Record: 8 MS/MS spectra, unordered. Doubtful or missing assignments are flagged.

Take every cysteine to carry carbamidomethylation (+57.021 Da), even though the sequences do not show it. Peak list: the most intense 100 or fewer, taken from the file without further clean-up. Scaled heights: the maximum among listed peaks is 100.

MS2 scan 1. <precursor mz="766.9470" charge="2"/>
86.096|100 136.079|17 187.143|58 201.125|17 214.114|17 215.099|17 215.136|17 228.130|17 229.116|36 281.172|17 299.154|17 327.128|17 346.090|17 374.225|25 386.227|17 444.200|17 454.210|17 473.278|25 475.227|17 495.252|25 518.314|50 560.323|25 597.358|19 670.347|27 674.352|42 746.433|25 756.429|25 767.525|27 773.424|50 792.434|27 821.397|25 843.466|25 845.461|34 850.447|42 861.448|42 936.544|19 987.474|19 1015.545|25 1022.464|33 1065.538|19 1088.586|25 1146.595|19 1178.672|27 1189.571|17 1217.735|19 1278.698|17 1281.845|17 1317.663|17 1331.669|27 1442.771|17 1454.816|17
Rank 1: not identified

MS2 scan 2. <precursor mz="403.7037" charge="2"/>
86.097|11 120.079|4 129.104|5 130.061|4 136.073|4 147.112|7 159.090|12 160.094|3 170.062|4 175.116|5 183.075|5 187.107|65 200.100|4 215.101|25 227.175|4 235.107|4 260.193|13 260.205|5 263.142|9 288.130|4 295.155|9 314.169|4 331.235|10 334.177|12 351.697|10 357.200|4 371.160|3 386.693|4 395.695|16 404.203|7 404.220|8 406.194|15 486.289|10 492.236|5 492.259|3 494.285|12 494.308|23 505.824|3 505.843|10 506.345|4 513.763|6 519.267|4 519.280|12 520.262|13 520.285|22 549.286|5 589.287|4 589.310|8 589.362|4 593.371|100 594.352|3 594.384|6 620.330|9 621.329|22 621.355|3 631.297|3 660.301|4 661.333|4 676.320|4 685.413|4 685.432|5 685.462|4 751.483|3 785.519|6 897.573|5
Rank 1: no reliable match

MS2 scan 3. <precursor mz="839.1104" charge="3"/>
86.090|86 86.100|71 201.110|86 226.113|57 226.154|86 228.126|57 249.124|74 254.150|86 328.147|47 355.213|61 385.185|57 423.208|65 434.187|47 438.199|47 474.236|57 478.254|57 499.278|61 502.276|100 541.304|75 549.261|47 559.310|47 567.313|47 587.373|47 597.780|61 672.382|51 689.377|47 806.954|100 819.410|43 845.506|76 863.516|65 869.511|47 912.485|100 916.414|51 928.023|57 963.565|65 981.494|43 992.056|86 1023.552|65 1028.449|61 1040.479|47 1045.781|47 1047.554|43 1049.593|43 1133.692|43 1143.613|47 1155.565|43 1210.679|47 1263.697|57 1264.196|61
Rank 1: no reliable match

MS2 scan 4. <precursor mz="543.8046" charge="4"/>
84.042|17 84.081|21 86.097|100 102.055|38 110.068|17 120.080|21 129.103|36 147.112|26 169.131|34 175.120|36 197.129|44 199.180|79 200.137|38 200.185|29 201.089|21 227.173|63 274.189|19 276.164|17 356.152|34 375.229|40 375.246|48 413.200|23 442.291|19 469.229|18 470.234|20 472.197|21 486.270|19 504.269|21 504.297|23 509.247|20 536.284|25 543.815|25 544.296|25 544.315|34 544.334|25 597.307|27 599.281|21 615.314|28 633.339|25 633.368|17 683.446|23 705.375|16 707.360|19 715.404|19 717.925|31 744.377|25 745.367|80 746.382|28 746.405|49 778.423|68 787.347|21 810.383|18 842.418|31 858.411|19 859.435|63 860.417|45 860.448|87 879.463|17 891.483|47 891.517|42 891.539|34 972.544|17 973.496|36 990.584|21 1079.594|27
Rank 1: no reliable match

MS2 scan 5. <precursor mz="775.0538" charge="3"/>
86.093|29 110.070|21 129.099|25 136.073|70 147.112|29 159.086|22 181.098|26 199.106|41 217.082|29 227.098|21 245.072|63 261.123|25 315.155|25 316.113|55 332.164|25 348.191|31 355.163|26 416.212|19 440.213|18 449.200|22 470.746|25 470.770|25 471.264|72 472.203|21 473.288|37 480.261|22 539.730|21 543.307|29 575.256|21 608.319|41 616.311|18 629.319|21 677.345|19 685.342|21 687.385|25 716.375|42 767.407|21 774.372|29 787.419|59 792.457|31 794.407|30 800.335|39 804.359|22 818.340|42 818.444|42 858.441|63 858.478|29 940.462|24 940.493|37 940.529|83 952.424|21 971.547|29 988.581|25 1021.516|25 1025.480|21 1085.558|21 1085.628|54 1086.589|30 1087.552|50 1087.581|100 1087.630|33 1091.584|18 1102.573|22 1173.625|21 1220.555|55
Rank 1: no confident match

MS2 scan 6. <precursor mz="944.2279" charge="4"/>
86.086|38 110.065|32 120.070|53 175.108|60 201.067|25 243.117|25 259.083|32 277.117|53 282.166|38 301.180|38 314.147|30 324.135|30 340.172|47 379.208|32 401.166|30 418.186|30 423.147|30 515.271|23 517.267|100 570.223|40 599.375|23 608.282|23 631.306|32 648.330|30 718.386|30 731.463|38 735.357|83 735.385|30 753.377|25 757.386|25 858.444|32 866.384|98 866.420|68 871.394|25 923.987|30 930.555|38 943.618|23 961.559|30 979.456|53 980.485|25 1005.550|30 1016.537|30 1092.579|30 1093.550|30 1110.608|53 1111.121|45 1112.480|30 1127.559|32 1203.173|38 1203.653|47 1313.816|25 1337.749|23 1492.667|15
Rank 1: GCQVNQDYFASVNAPSNPPRPAIVVLLMSMVNER
Est. probability: 60%
Other possibilities: none of these (confidence 40%)
Peaks accounted for: 517.267 is y4, 735.357 is y6, 866.384 is y7, 979.456 is y8, 1110.608 is y20²⁺

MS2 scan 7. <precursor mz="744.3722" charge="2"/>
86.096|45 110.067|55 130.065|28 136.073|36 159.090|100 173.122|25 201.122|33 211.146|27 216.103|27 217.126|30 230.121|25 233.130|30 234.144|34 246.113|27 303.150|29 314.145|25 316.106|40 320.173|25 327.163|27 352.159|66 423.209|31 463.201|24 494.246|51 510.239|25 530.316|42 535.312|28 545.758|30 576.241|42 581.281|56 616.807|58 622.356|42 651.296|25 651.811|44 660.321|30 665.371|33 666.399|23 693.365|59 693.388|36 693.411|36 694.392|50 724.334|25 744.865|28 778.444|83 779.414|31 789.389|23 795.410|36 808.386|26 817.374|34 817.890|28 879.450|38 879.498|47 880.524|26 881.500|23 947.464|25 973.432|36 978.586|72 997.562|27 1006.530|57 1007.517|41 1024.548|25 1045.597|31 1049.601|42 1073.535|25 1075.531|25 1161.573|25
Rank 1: unassigned

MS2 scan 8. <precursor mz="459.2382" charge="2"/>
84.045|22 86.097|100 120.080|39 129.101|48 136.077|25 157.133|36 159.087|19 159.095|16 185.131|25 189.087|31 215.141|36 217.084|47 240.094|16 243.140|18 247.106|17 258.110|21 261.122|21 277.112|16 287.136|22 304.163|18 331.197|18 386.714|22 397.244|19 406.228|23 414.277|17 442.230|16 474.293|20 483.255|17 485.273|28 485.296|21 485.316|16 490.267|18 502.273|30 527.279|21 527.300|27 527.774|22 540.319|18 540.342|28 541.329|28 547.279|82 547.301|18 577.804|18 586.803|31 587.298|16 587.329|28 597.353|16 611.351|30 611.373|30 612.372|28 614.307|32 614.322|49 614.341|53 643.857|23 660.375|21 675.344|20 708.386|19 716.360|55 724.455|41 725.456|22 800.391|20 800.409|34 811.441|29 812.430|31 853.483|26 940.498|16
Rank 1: none found

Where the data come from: The analysed material came from Homo sapiens. Deep proteome profiling of a human induced pluripotent stem cell line by single-shot LC-MS/MS on a two-meter monolithic silica C18 capillary column without prefractionation. there are no experimental groups. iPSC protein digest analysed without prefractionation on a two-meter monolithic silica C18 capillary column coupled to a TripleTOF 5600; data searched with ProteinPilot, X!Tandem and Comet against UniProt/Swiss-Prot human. The digesting enzyme was trypsin. Instrument = TripleTOF 5600.